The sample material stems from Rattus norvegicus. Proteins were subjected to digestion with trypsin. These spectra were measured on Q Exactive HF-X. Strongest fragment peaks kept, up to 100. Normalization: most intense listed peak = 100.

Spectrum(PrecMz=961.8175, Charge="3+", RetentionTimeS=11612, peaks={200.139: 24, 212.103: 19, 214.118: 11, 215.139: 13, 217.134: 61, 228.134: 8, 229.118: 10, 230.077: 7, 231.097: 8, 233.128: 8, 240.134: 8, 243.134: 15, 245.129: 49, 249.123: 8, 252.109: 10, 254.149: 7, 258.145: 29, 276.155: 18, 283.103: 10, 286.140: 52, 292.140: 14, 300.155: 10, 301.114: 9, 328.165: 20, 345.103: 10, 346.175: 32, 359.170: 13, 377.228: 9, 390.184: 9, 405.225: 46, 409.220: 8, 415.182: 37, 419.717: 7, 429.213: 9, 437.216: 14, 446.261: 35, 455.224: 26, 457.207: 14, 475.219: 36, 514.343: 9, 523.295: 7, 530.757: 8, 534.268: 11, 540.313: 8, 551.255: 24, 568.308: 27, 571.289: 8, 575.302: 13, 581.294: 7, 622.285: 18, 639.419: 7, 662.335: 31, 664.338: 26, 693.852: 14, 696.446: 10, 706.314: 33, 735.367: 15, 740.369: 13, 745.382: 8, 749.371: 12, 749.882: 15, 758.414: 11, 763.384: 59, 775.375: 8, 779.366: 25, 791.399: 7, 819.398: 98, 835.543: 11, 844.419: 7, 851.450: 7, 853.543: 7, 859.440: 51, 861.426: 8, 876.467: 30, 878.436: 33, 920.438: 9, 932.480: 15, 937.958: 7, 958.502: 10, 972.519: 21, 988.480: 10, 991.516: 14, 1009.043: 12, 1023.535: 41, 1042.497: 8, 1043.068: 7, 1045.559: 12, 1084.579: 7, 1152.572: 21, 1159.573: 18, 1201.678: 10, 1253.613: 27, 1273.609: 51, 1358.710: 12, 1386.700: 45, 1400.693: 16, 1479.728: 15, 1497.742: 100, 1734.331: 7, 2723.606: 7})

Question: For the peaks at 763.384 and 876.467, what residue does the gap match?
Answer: Here the gap is 113.083, a match for leucine or isoleucine (L/I) with its residue mass of 113.084.

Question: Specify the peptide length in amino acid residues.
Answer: It contains 27 residues.

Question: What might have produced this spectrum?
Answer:
1. DGIEPGHIPGSVNIPFTEFLTSEGLEK [confident]

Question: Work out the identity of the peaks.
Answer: 276.155 (y2), 446.261 (y4), 575.302 (y5), 662.335 (y6), 763.384 (y7), 876.467 (y8), 1023.535 (y9), 1152.572 (y10), 1253.613 (y11), 1400.693 (y12), 1497.742 (y13), 749.371 (y13(2+)), 286.140 (b3), 415.182 (b4), 706.314 (b7), 819.398 (b8), 530.757 (b11(2+)), 1159.573 (b12), 1273.609 (b13), 1386.700 (b14), 693.852 (b14(2+)), 859.440 (y8-17), 1479.728 (y13-18), 740.369 (y13-18(2+)), 1042.497 (b11-18), 571.289 (b12-18(2+)), 258.145 (a3), 791.399 (a8), 1358.710 (a14), 200.139 (NI-28 internal), 214.118 (VN internal), 215.139 (LT internal), 217.134 (PF-28 internal), 228.134 (NI internal), 231.097 (TE internal), 243.134 (IE internal), 245.129 (PF internal), 249.123 (FT internal), 292.140 (PGH internal), 300.155 (GIE internal), 328.165 (PFT-18 internal), 346.175 (PFT internal), 405.225 (PGHI internal), 455.224 (PGSVN internal), 475.219 (PFTE internal), 568.308 (PGSVNI internal), 622.285 (PFTEF internal), 735.367 (PFTEFL internal)